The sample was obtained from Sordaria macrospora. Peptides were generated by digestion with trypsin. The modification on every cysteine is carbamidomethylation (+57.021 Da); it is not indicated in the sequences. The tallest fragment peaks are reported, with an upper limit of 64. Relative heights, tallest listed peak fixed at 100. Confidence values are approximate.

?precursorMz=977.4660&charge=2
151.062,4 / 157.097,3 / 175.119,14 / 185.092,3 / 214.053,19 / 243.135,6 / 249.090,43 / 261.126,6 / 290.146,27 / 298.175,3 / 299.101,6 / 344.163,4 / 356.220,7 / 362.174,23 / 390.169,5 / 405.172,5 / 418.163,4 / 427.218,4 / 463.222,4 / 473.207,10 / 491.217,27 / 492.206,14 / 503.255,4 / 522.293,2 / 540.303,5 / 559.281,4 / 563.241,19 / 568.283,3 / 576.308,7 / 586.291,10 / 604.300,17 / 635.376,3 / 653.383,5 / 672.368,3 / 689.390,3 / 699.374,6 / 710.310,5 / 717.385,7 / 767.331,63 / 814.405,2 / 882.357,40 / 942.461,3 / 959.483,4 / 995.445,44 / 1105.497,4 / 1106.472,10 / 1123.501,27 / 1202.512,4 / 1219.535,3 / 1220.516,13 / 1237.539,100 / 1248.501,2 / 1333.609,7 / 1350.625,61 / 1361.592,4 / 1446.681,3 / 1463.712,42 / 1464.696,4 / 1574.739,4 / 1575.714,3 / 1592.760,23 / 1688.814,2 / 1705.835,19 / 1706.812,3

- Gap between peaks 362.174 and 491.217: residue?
  They sit 129.043 apart, and that matches glutamate (E) (residue mass 129.043).

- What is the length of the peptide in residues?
  Residues: 17.

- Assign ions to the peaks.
  175.119  y1
185.092  b2-64
243.135  int LE
249.090  b2
261.126  int M[Oxidation]L
290.146  y2
298.175  b3-64
344.163  b3-18
356.220  int LEL
362.174  b3
390.169  int M[Oxidation]LE
405.172  y3
427.218  b4-64
463.222  a4
473.207  b4-18
491.217  b4
492.206  y4
503.255  int M[Oxidation]LEL
540.303  b5-64
563.241  y5
576.308  a5
586.291  b5-18
604.300  b5
653.383  b6-64
689.390  a6
699.374  b6-18
710.310  y6
717.385  b6
767.331  y7
814.405  b7-17
882.357  y8
942.461  b8-17
959.483  b8
995.445  y9
1105.497  y10-18
1106.472  y10-17
1123.501  y10
1219.535  y11-18
1220.516  y11-17
1237.539  y11
1333.609  y12-17
1350.625  y12
1446.681  y13-17
1463.712  y13
1574.739  y14-18
1575.714  y14-17
1592.760  y14
1688.814  y15-17
1705.835  y15

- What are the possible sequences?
  #1 TM[Oxidation]LELLNQLDGFASDDR (confidence 0.99)

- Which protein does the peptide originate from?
  26S proteasome regulatory subunit 6A (SMACR_07333, A0A8S8ZH55), residues 330 to 346.

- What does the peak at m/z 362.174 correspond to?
  At m/z 362.174: b3, corresponding to the first 3 residues (TML), charge 1+.

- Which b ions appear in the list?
  b2, b3, b4, b5, b6 and b8.

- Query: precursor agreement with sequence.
  The error is +1.3 ppm, given a calculated m/z of 977.4648.